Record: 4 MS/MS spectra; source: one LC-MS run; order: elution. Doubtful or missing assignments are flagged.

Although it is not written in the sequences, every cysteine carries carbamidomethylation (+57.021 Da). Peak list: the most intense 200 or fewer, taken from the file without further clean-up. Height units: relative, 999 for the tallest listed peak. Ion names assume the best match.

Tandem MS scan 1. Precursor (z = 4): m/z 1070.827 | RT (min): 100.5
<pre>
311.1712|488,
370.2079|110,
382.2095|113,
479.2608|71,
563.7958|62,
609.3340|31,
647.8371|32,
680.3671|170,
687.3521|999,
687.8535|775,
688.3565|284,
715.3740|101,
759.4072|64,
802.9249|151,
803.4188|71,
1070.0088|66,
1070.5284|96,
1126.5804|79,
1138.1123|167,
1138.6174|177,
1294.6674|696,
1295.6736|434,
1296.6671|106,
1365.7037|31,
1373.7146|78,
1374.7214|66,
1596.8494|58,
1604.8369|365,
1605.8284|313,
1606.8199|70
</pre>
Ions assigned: nothing assigned
Call: no reliable match

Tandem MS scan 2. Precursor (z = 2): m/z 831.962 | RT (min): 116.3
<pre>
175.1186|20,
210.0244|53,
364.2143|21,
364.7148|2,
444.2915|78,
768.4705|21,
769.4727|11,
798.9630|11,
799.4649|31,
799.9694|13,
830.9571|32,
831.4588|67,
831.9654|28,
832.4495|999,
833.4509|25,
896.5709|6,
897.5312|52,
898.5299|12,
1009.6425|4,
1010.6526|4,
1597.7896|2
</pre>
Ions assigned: nothing assigned
Call: no peptide assigned

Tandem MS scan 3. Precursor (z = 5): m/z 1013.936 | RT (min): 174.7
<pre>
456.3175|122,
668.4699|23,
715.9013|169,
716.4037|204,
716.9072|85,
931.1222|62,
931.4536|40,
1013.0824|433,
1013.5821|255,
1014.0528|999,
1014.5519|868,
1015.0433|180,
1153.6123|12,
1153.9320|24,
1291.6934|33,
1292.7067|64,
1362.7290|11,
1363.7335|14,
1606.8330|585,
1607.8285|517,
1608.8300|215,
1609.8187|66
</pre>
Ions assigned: nothing assigned
Call: unknown

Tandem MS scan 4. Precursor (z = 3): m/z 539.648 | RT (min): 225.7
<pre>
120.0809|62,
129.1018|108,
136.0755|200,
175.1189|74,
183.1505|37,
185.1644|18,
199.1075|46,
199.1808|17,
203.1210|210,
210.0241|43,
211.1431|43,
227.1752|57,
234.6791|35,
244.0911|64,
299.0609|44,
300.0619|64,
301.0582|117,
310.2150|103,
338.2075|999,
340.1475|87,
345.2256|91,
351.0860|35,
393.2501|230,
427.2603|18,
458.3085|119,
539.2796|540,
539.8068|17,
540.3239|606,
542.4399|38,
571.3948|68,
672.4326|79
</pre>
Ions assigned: nothing assigned
Call: unassigned

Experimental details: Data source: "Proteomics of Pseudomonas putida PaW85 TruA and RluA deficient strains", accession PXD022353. The sample originates from Pseudomonas putida KT2440. Experimental condition: strain: PaW85 (KT2440 isogenic); material: whole cells; genotype: wild type; medium: M9 glucose + casamino acids; time: mid-log phase. Protein digestion was performed with trypsin. Acquisition instrument: LTQ Orbitrap XL.